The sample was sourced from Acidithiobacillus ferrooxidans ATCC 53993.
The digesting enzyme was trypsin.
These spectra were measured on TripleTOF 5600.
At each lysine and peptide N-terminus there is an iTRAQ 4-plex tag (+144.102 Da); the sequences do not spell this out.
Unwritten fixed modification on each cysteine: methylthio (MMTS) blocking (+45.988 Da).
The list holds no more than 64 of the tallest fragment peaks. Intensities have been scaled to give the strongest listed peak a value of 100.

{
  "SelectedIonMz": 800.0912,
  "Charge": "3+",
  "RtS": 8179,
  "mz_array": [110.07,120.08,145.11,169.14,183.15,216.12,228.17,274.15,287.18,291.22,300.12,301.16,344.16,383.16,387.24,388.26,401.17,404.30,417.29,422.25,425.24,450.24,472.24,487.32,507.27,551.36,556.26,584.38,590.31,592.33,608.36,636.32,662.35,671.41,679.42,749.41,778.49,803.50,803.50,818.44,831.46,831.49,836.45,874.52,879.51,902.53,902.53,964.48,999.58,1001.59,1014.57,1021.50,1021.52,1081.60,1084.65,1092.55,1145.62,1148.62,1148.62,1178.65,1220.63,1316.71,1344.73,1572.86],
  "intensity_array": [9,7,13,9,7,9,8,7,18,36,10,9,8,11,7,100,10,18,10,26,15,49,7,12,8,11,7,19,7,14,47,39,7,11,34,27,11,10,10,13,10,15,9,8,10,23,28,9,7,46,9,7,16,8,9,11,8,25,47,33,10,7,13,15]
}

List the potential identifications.
AAYWLSQGAQPSDTVAGFLK - 0.99

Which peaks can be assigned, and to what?
- imm(F), 120.08
- intact tag, 145.11
- b2, 287.18
- y1, 291.22
- y2, 404.30
- a3, 422.25
- b3, 450.24
- y3, 551.36
- b4, 636.32
- y5, 679.42
- b5, 749.41
- y6, 778.49
- b6-H2O, 818.44
- b6, 836.45
- b7, 964.48
- b8, 1021.52
- y9, 1081.60
- b9, 1092.55
- y10, 1178.65
- b10, 1220.63

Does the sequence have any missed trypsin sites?
Missed sites: 0.

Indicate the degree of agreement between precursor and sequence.
The computed m/z is 800.0930; the error is therefore -2.3 ppm.